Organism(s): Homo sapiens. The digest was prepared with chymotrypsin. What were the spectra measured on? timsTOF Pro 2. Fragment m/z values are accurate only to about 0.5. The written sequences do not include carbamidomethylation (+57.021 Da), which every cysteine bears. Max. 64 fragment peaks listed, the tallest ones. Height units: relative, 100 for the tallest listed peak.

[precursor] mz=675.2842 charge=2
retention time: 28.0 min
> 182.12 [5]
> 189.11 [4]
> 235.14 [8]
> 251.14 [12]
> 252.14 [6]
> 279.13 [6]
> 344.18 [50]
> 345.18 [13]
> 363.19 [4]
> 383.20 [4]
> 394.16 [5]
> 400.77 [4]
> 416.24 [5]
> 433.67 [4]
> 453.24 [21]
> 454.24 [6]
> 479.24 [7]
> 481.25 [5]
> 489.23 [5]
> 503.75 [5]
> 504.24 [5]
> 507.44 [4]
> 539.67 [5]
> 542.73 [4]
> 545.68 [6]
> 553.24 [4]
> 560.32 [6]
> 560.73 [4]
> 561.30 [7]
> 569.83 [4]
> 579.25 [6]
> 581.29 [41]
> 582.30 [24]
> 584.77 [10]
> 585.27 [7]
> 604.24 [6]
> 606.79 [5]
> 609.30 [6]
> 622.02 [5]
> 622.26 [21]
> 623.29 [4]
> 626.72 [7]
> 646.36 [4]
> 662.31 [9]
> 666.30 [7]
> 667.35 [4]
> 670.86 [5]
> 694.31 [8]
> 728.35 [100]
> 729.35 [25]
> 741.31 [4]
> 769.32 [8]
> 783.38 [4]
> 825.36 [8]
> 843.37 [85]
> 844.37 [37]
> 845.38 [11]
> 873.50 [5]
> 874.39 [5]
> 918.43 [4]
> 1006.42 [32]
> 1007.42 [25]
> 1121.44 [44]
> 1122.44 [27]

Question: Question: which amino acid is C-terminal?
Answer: Tyrosine (Y)

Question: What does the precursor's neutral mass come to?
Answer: 1348.554 Da; that is (m/z − 1.00728) times 2.

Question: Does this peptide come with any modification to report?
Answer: Nope.

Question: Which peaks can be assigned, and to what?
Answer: y5 728.35 | y6 843.37 | b3 344.18 | y8 1121.44 | y4 581.29 | y6 M+1 844.37 | y7 1006.42 | y8 M+1 1122.44 | y7 M+1 1007.42 | y5 M+1 729.35 | b5 622.26 | y3 453.24 | b9++ 584.77 | y6-H2O 825.36 | b6 769.32 | a4 479.24 | p-H2O++ 666.30 | y8++ 561.30 | y3 M+1 454.24 | b5-H2O 604.24 | y2-H2O 279.13 | y7++ 503.75 | y1 182.12 | b4-H2O 489.23 | b5 M+1 623.29 | a6 741.31

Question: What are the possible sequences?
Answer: DLDYDFQRDY (very strong, 99%)

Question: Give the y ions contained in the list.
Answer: y1, y3, y4, y5, y6, y7 and y8.

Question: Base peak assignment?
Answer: m/z 728.35, ion y5, the last 5 residues (FQRDY), charge 1+.